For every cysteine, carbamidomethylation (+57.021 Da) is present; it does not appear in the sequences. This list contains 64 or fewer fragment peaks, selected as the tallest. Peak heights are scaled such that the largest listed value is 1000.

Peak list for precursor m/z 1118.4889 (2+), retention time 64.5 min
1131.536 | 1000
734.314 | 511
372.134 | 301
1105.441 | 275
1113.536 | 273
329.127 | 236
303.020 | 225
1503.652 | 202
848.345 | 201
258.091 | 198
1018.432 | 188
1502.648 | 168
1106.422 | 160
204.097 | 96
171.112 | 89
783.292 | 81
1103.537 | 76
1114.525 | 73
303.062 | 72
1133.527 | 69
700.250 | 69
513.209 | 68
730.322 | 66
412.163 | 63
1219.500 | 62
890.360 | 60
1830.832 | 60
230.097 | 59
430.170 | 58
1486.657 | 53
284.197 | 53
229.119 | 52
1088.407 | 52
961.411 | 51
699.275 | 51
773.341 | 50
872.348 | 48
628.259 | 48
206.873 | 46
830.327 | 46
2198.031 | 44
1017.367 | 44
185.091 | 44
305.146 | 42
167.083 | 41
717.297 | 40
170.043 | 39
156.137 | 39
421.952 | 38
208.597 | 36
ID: GLLDSEDCKLPCNPCATTNA
Confidence in the match: high, 99%
PTMs: only the fixed ones
Molecular formula: C89H146N26O35S3
Precursor mass error: +1.2 ppm
Share of listed intensity explained: 74%
Bonds covered: 10 of 19
Interpreted peaks: 1131.54 (b10), 734.31 (y7), 372.13 (internal PCN), 1105.44 (y10), 1113.54 (b10-H2O), 329.13 (internal PCA), 1503.65 (b13 M+1), 848.35 (y8), 258.09 (internal PC), 1018.43 (b9), 1502.65 (b13), 204.10 (y2), 171.11 (b2), 1103.54 (a10), 1114.53 (b10-NH3), 700.25 (internal PCNPCA), 730.32 (b7), 890.36 (b8), 230.10 (internal PC-CO), 284.20 (b3), 229.12 (internal LD), 1088.41 (y10-NH3), 872.35 (b8-H2O), 305.15 (y3), 717.30 (y7-NH3)

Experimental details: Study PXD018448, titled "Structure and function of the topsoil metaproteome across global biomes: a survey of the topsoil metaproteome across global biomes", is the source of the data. Sample conditions: organism: soil microbial community; material: topsoil (0-10 cm, composite); extract: SDS boiling extraction, in-gel tryptic digest. Enzyme: trypsin. Fragmentation: HCD; instrument: Q Exactive.